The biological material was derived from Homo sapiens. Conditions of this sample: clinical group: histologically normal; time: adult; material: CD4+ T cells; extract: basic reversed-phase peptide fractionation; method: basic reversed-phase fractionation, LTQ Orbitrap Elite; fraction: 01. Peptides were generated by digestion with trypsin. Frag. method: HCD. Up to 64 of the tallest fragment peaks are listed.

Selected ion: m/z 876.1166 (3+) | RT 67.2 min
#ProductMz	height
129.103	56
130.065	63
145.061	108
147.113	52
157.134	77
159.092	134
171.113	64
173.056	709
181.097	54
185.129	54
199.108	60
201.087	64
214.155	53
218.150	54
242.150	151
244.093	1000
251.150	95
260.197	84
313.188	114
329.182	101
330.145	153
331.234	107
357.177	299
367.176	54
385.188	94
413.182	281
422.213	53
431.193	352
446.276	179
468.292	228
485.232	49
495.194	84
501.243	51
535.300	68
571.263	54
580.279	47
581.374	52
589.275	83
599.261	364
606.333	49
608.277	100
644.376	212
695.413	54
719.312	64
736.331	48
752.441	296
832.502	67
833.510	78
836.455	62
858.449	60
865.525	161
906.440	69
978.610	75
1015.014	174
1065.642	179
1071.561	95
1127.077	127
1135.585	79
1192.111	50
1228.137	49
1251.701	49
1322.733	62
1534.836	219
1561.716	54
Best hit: [Carbamyl]-EALQINQDHPDAWSLIGNLHLAK - 0.99
Formula: C116H180N34O36; Monoisotopic mass: 2625.3299 Da; Precursor mass error: -0.8 ppm; Share of listed intensity explained: 63%; Observed mass: 2625.328 Da
Identified fragments: 129.103 -> y1-H2O, 145.061 -> a1, 147.113 -> y1, 157.134 -> internal-AL-CO, 159.092 -> imm(W), 171.113 -> internal-IG, 173.056 -> b1, 185.129 -> internal-AL, 214.155 -> internal-LQ-CO, 218.150 -> y2, 242.150 -> internal-LQ, 244.093 -> b2, 251.150 -> internal-LH, 313.188 -> internal-ALQ, 329.182 -> a3, 331.234 -> y3, 357.177 -> b3, 422.213 -> internal-GNLH, 468.292 -> y4, 485.232 -> b4, 495.194 -> internal-NQDH, 581.374 -> y5, 695.413 -> y6, 752.441 -> y7, 836.455 -> y15(2+), 865.525 -> y8, 978.610 -> y9, 1015.014 -> y18(2+), 1065.642 -> y10, 1071.561 -> y19(2+), 1127.077 -> y20-NH3(2+), 1135.585 -> y20(2+), 1534.836 -> y14, 1561.716 -> b13